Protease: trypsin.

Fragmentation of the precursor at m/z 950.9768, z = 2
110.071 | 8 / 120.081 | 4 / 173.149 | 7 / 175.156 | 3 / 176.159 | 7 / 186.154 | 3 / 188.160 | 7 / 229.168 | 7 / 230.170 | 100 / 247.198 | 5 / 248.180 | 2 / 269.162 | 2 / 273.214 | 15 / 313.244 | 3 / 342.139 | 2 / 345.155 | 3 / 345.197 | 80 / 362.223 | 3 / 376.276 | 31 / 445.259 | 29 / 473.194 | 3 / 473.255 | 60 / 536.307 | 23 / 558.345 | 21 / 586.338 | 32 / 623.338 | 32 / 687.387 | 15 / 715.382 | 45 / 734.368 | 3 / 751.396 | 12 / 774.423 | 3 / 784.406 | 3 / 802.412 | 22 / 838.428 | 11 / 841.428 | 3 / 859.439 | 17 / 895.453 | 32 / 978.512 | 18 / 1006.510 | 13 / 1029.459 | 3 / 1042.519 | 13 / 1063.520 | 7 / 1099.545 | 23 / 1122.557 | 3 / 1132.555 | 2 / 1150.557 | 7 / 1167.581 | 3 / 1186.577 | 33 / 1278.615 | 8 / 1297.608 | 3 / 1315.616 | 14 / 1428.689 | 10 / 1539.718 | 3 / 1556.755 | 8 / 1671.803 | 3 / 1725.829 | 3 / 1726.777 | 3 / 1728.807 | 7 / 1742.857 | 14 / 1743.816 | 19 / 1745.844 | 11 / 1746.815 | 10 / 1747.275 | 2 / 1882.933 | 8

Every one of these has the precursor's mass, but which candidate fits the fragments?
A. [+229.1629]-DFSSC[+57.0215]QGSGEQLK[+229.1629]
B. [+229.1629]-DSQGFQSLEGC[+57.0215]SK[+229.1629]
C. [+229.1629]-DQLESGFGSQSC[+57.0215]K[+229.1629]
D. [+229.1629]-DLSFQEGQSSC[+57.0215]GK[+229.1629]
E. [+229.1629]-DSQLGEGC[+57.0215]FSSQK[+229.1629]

The answer is C.

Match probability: 99%
Explained peaks: [(120.081, "imm(F)"), (230.170, "cleaved tag"), (345.197, "b1"), (376.276, "y1"), (445.259, "a2"), (473.255, "b2"), (536.307, "y2"), (558.345, "a3"), (586.338, "b3"), (623.338, "y3"), (687.387, "a4"), (715.382, "b4"), (734.368, "y4-NH3"), (751.396, "y4"), (774.423, "a5"), (784.406, "b5-H2O"), (802.412, "b5"), (838.428, "y5"), (841.428, "b6-H2O"), (859.439, "b6"), (895.453, "y6"), (978.512, "a7"), (1006.510, "b7"), (1042.519, "y7"), (1063.520, "b8"), (1099.545, "y8"), (1122.557, "a9"), (1132.555, "b9-H2O"), (1150.557, "b9"), (1186.577, "y9"), (1278.615, "b10"), (1297.608, "y10-H2O"), (1315.616, "y10"), (1428.689, "y11"), (1539.718, "y12-NH3"), (1556.755, "y12")]